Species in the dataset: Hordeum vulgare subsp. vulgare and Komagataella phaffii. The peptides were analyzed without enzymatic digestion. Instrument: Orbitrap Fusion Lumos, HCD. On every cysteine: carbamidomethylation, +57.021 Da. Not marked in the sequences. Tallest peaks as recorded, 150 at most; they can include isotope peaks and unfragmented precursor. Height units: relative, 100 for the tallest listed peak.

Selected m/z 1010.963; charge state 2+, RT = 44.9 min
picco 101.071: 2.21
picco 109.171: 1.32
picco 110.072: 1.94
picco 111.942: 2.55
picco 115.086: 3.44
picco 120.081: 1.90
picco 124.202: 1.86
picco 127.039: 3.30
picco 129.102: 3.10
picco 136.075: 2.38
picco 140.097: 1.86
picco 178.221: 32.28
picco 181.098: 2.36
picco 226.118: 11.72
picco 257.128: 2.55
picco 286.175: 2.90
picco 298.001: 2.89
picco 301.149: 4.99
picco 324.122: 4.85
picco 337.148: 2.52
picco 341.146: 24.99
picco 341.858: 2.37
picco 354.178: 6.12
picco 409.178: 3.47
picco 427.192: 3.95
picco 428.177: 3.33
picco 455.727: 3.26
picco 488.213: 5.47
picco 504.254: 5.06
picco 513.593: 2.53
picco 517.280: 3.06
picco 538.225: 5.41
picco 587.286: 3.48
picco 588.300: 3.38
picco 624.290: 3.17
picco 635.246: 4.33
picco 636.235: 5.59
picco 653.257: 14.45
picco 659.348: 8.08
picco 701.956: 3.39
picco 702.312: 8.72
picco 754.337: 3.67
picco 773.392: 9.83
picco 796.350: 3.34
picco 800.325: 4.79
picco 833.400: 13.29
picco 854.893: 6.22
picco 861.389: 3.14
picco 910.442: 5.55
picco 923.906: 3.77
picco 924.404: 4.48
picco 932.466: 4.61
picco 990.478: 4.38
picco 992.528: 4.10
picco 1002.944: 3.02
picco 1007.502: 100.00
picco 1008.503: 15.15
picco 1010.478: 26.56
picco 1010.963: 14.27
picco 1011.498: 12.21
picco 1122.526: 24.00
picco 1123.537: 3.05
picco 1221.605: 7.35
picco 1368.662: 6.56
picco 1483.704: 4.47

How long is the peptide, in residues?
19 residues long.

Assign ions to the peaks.
ion	m/z
y5	517.28
y6	588.30
y7	659.35
y8	773.39
y9	910.44
y9++	455.73
y10	1007.50
y10++	504.25
y11	1122.53
y12	1221.61
y13	1368.66
y14	1483.70
y16++	854.89
b5	538.23
b6	653.26
b7	800.33
b17++	923.91
y10-NH3	990.48
b6-H2O	635.25
b6-NH3	636.24
precursor++	1010.96
PQ internal	226.12
PQD internal	341.15
NSPQ internal	427.19
SPQD internal	428.18
PQDF internal	488.21
PQDFV internal	587.29
PQDFVD internal	702.31
imm(Q)	101.07
imm(H)	110.07
imm(F)	120.08
b17++ isotope	924.40
y10 isotope	1008.50
y11 isotope	1123.54

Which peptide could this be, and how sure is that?
(-17.03)-QNSPQDFVDPHNAARADVG
Confidence: almost certain

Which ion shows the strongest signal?
The ion observed at m/z 1007.502 is y10. It represents the last 10 residues (PHNAARADVG), charge 1+.

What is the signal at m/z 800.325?
That peak, m/z 800.325, is b7: the first 7 residues (QNSPQDF), charge 1+.